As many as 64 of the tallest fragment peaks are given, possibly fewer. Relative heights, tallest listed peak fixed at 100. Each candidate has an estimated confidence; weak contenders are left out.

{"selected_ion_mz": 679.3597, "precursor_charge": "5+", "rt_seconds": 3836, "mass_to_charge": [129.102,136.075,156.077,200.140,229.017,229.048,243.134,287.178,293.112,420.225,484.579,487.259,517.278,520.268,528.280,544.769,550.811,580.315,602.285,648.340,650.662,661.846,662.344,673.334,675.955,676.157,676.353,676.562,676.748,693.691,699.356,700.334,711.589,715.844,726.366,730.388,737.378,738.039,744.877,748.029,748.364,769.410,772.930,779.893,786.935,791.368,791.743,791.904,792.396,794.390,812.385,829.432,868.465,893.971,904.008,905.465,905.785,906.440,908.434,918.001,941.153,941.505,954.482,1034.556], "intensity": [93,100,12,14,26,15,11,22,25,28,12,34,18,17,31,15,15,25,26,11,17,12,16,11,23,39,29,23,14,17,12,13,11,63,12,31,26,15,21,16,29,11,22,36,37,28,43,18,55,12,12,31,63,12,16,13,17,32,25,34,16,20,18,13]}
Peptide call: KQDRITRYQGVNLYVKNLDDGIDDERLR (0.90)
Mods: none; Elemental formula: C145H238N46O48; Calculated monoisotopic mass: 3391.7597 Da; Backbone bonds with an ion: 10 of 27; Protein: Polyadenylate-binding protein 1 (PABPC1, P11940); Protein positions: 284-311; Order not fixed by the main ion series: K1-R4, I5-N12, N17-L18, G21-D24, E25-R28
Matched peaks:
- imm. Y, 136.075
- b_14^2, 868.465
- y_12^2, 715.844
- p-NH3^5 13C, 676.157
- b_13^2, 786.935
- y_13^2, 779.893
- b_15^2, 918.001
- y_8^2, 487.259
- b_4, 528.280
- y_14^2, 829.432
- b_12^2, 730.388
- p-NH3^5 13C2, 676.353
- y_10^2, 602.285
- p-NH3^5, 675.955
- y_4^2, 287.178
- y_13^3, 520.268
- y_9^2, 544.769

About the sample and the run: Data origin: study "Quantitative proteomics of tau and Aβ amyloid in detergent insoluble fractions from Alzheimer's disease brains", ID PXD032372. Taxonomy: Homo sapiens. Recorded for this sample: material: frontal cortex; clinical group: Alzheimer's disease. Protease for the digest: Lys-N. Measured on Orbitrap Eclipse (HCD).